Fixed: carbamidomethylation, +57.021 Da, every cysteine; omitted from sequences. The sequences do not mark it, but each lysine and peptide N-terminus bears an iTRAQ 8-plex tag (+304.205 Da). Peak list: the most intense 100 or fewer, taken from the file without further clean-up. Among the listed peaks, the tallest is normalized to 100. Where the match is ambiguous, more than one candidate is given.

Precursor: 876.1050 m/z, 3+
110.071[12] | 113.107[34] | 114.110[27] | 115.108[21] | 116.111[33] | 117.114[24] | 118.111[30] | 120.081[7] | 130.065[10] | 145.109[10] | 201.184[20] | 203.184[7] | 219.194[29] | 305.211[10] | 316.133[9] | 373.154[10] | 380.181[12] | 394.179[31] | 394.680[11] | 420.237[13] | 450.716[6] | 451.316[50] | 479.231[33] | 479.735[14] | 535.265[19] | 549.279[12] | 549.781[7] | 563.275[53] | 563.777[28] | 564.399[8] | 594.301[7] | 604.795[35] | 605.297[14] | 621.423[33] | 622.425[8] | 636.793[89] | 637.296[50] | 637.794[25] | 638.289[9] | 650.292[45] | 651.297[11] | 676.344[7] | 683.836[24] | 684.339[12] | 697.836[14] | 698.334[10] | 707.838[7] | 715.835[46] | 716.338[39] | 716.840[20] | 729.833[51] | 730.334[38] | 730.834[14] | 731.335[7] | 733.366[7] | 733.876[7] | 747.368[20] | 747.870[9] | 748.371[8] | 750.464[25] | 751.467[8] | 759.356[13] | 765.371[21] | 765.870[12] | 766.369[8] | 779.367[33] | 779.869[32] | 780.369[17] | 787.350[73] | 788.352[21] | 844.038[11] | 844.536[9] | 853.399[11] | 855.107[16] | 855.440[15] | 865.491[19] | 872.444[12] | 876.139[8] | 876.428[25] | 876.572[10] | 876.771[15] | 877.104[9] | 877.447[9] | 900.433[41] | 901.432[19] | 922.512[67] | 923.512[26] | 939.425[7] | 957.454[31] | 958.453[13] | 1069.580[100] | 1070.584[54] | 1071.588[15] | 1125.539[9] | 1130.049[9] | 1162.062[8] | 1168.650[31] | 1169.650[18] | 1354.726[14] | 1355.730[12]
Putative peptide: DDDHIGPAM[Oxidation]WVFGDEGLK (confidence 0.99)
PTMs: oxidation on M9 | Formula: C103[13C]14H176N28[15N]2O36S | Theoretical neutral mass: 2625.2995 Da | Mass error: -2.4 ppm | Intensity explained: 72% | Bond coverage: 16 of 17 | Protein's organism: Phaeodactylum tricornutum | Measured neutral mass: 2625.293 Da
Fragment ions:
* 110.071 = Imm-H
* 113.107 = reporter
* 114.110 = reporter
* 115.108 = reporter
* 116.111 = reporter
* 117.114 = reporter
* 118.111 = reporter
* 305.211 = cleaved tag
* 316.133 = int. PAM[Oxidation]
* 373.154 = int. GPAM[Oxidation]
* 394.179 = b4²⁺
* 394.680 = b4²⁺ 13C
* 420.237 = b1
* 450.716 = b5²⁺
* 451.316 = y1
* 479.231 = b6²⁺
* 479.735 = b6²⁺ 13C
* 535.265 = b2
* 563.275 = b8²⁺
* 563.777 = b8²⁺ 13C
* 564.399 = y2
* 621.423 = y3
* 622.425 = y3 13C
* 636.793 = b9²⁺
* 637.296 = b9²⁺ 13C
* 637.794 = b9²⁺ 13C2
* 650.292 = b3
* 651.297 = b3 13C
* 729.833 = b10²⁺
* 730.334 = b10²⁺ 13C
* 730.834 = b10²⁺ 13C2
* 731.335 = b10²⁺ 13C3
* 750.464 = y4
* 751.467 = y4 13C
* 759.356 = a4
* 779.367 = b11²⁺
* 779.869 = b11²⁺ 13C
* 780.369 = b11²⁺ 13C2
* 787.350 = b4
* 788.352 = b4 13C
* 865.491 = y5
* 872.444 = a5
* 900.433 = b5
* 901.432 = b5 13C
* 922.512 = y6
* 923.512 = y6 13C
* 957.454 = b6
* 958.453 = b6 13C
* 1069.580 = y7
* 1070.584 = y7 13C
* 1071.588 = y7 13C2
* 1125.539 = b8
* 1168.650 = y8
* 1169.650 = y8 13C
* 1354.726 = y9
* 1355.730 = y9 13C

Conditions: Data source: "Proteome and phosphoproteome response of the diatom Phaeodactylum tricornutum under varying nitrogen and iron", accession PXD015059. Species of origin: Phaeodactylum tricornutum. The sample: material: cells. Digest: trypsin. Which instrument? LTQ Orbitrap Velos.